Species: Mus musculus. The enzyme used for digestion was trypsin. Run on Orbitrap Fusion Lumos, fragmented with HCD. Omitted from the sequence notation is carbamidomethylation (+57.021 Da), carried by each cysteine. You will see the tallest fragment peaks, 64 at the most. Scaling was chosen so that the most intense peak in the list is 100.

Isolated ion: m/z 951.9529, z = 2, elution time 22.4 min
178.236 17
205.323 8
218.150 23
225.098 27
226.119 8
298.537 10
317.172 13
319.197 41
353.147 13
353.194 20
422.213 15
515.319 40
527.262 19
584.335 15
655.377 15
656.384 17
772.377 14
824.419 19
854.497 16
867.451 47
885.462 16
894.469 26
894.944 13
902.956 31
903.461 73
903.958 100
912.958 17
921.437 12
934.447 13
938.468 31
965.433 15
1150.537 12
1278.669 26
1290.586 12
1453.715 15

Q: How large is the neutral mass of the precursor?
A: Taking the proton mass 1.00728 off the m/z and then multiplying by 2 gives 1901.891 Da.

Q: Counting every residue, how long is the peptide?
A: 18 residues in total.

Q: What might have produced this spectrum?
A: KSHSSPSLNPDAS[Phospho]PVTAK (confidence 99%)

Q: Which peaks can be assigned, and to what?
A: y2 +AK 218.150; y3 +T 319.197; y5 +PV 515.319; y9 965.433; b3 +KSH 353.194; b5 +SS 527.262; b8 +PSL 824.419; b9 +N 938.468; b11 +PD 1150.537; y6-H3PO4 584.335; y7-H3PO4 655.377; y9-H3PO4 867.451; y13-H3PO4 1278.669; b4-H2O 422.213; b9-NH3 921.437; precursor-H3PO4^2+ 902.956; int. SH 225.098

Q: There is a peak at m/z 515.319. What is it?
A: m/z 515.319 is labelled y5, which refers to the last 5 residues (PVTAK), charge 1+.